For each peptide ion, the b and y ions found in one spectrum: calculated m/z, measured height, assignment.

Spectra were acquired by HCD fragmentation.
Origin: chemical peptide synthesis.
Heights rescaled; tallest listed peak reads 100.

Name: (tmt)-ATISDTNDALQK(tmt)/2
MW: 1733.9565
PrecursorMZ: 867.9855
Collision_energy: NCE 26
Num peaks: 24
301.207 54 b1
376.276 67 y1
402.255 48 b2
504.334 46 y2
515.339 54 b3
602.371 21 b4
610.820 1 y9^2+
617.418 21 y3
688.456 100 y4
717.398 95 b5
717.885 1 y11^2+
803.482 11 y5
818.446 10 b6
917.525 11 y6
932.489 7 b7
1018.573 51 y7
1047.516 58 b8
1118.553 12 b9
1133.600 10 y8
1220.632 29 y9
1231.637 15 b10
1333.716 11 y10
1359.695 14 b11
1434.764 15 y11

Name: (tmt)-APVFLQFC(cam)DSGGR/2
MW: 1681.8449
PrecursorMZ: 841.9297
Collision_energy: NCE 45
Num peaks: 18
175.119 33 y1
232.140 6 y2
289.162 10 y3
301.207 79 b1
376.194 100 y4
398.260 20 b2
491.221 7 y5
497.328 35 b3
644.397 39 b4
651.252 6 y6
757.481 9 b5
798.320 6 y7
885.540 4 b6
926.378 4 y8
1039.463 4 y9
1186.531 4 y10
1285.599 2 y11
1382.652 4 y12

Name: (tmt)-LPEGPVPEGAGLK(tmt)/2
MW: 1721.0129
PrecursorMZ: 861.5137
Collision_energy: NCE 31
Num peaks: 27
343.254 100 b1
376.276 19 y1
440.307 3 b2
450.771 10 y7^2+
489.360 4 y2
546.381 13 y3
548.832 1 y9^2+
569.350 23 b3
577.343 4 y10^2+
617.418 5 y4
626.371 10 b4
674.440 22 y5
690.390 60 y12^2+
723.424 2 b5
803.482 3 y6
822.492 25 b6
900.535 87 y7
999.604 2 y8
1048.588 6 b8
1096.656 10 y9
1105.609 1 b9
1153.678 23 y10
1176.646 3 b10
1233.668 2 b11
1282.720 3 y11
1346.752 4 b12
1379.773 71 y12

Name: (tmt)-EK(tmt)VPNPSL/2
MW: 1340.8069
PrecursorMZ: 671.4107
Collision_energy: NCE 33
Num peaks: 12
219.134 3 y2
316.187 35 y3
359.213 2 b1
430.230 2 y4
456.800 5 b4^2+
513.821 100 b5^2+
527.282 12 y5
562.347 11 b6^2+
605.863 51 b7^2+
716.471 3 b2
815.539 15 b3
1026.635 12 b5

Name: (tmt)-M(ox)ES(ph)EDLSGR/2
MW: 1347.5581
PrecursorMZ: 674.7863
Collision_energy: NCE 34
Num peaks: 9
175.119 23 y1
232.140 8 y2
319.172 15 y3
377.206 6 b1
432.257 100 y4
506.248 4 b2
547.283 16 y5
676.326 21 y6
917.316 6 b5

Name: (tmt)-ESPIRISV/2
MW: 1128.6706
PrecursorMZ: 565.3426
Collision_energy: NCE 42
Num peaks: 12
118.086 6 y1
205.118 21 y2
318.202 4 y3
406.745 50 b5^2+
446.245 100 b2
474.303 6 y4
506.803 13 b7^2+
543.298 31 b3
587.388 3 y5
656.382 23 b4
684.440 33 y6
771.472 2 y7

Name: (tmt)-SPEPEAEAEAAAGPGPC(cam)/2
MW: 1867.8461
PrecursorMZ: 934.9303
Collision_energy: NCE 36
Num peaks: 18
179.048 14 y1
276.101 100 y2
317.202 13 b1
333.123 30 y3
430.175 68 y4
487.197 33 y5
543.298 26 b3
558.234 4 y6
629.271 1 y7
769.393 11 b5
840.430 8 b6
969.473 12 b7
1040.510 6 b8
1169.552 12 b9
1240.589 12 b10
1311.627 11 b11
1382.664 5 b12
1439.685 4 b13

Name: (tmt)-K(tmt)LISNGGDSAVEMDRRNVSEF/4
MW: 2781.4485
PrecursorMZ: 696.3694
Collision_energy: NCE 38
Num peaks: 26
166.086 22 y1
294.218 44 b1^2+
350.760 62 b2^2+
407.302 52 b3^2+
450.818 18 b4^2+
454.241 100 y7^2+
507.839 14 b5^2+
511.754 2 y8^2+
536.350 8 b6^2+
564.861 9 b7^2+
577.275 26 y9^2+
587.428 11 b1
622.374 66 b8^2+
665.890 49 b9^2+
700.512 3 b2
701.409 56 b10^2+
726.849 3 y12^2+
770.365 43 y13^2+
815.464 16 b12^2+
856.389 4 y15^2+
884.900 5 y16^2+
907.474 7 y7
938.498 13 b14^2+
941.921 4 y17^2+
985.437 23 y18^2+
1041.979 8 y19^2+

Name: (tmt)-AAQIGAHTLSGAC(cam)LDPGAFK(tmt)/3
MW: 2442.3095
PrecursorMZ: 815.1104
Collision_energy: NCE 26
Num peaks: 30
301.207 2 b1
374.731 7 y5^2+
376.276 18 y1
439.756 12 b7^2+
490.280 25 b8^2+
523.344 9 y2
546.822 15 b9^2+
590.338 21 b10^2+
594.381 4 y3
618.849 14 b11^2+
651.403 5 y4
654.367 32 b12^2+
670.409 3 b5
734.382 26 b13^2+
741.446 13 b6
748.456 100 y5
783.413 12 y13^2+
790.924 19 b14^2+
848.438 100 b15^2+
863.482 27 y6
878.505 6 b7
960.994 5 b18^2+
976.567 10 y7
1034.528 8 b19^2+
1136.597 10 y8
1207.634 4 y9
1264.656 9 y10
1351.688 14 y11
1464.772 4 y12
1565.819 3 y13